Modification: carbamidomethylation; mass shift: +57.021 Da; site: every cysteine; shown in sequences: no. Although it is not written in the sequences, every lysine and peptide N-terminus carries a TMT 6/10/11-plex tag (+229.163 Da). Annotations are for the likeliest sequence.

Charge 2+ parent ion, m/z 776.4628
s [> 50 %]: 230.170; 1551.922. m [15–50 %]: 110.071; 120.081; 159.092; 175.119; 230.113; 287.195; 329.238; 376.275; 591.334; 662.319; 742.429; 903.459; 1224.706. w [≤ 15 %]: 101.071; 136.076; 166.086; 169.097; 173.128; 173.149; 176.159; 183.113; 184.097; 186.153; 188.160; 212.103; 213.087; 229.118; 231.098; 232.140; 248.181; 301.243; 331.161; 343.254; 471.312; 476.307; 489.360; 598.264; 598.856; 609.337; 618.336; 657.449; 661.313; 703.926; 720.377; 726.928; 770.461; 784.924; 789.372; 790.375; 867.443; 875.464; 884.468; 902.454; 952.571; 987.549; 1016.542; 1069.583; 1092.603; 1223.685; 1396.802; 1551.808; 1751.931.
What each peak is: 120.081 [F immonium], 230.170 [tag ion], 301.243 [a1], 329.238 [b1], 476.307 [b2], 591.334 [b3], 720.377 [b4], 867.443 [b5], 1223.685 [y8], 1224.706 [b6], 1551.922 [prec]
Likeliest peptide: VFDEFKPLV
Conf.: likely
Not ruled out: none
Measured neutral mass: 1550.911 Da

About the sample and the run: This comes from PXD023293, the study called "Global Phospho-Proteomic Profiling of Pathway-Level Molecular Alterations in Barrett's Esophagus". In terms of species, the sample is from Homo sapiens. Experimental condition: material: esophageal biopsy; multiplexed: Barrett's esophagus, paired adjacent normal and non-Barrett's control biopsies. Peptides were produced with trypsin as the protease. The mass spectrometer was Q Exactive HF-X. Fragments with a clear isotope pattern were recalculated as singly charged ions.